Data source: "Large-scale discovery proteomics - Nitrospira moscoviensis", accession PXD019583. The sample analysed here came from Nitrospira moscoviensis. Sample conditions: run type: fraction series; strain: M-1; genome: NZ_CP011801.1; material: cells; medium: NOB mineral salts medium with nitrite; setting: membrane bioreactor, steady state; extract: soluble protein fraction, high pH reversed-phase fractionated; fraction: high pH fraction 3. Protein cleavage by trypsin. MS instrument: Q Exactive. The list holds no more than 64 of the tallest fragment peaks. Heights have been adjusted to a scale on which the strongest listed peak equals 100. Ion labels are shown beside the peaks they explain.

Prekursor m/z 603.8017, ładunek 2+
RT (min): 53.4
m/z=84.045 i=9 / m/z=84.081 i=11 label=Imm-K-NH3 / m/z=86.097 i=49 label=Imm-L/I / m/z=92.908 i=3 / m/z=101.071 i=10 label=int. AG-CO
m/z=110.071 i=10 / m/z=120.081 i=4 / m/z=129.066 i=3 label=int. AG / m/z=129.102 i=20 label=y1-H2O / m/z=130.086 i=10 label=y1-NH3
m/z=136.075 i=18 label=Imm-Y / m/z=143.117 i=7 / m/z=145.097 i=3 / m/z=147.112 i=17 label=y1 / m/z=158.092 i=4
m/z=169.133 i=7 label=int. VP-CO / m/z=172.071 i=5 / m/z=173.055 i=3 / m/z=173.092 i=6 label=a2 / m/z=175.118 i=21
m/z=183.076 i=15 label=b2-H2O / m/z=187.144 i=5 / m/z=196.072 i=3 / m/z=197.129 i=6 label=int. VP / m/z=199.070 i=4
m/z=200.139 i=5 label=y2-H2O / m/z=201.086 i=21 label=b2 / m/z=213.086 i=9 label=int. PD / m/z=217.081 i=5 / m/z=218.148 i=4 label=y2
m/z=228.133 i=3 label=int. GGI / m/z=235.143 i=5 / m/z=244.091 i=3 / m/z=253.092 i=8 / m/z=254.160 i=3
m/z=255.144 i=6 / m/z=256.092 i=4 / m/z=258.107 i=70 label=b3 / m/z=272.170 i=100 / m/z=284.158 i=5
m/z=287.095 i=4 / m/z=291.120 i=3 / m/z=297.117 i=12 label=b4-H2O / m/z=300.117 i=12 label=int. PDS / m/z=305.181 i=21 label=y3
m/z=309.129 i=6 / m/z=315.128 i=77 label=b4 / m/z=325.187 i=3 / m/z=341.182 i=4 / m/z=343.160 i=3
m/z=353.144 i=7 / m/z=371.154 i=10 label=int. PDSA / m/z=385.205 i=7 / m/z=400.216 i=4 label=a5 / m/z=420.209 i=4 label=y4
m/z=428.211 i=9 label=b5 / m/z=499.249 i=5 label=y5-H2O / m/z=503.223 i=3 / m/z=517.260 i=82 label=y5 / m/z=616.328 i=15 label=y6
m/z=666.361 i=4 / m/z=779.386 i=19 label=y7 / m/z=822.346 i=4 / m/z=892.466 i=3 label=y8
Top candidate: [+27.9949]-TAGGIYVPDSAK
ID confidence: fairly high
Other contenders: n/a
Modified residues: formylation on the N-terminus
Calculated monoisotopic mass: 1205.5928 Da
Error: -3.3 ppm
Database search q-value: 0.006
Neutral mass: 1205.589 Da